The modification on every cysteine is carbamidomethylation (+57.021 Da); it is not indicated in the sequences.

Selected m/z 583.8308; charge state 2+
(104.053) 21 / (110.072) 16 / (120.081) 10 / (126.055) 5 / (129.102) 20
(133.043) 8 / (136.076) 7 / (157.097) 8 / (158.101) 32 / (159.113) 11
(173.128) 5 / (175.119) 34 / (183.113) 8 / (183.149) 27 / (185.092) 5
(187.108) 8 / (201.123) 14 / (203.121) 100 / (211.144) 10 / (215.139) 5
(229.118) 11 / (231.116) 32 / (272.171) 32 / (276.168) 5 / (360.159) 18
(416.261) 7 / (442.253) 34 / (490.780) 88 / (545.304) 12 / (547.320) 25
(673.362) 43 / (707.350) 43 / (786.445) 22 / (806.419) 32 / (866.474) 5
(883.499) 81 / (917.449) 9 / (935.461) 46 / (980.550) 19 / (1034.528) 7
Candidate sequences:
- VSPPIQEQLR, probability 0.99
Mods: none
Chemical formula: C51H87N15O16
Theoretical neutral mass: 1165.6455 Da
Intensity explained: 39%
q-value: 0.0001
Organism: Neurospora crassa
Identified fragments:
159.113,a2
175.119,y1
187.108,b2
416.261,y3
442.253,y7(2+)
490.780,y8(2+)
545.304,y4
673.362,y5
786.445,y6
866.474,y7-17
883.499,y7
980.550,y8

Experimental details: The sample was prepared from Neurospora crassa. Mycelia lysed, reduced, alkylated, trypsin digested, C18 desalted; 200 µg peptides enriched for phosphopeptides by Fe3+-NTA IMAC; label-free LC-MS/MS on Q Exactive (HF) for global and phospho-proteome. Sample details: strain: FGSC 2489; genotype: wild type; medium: Vogel's salts, pre-grown on 2% sucrose; treatment: glucomannodextrins; dose: 2 mM; time: 2 minute. Proteins were cut into peptides with trypsin.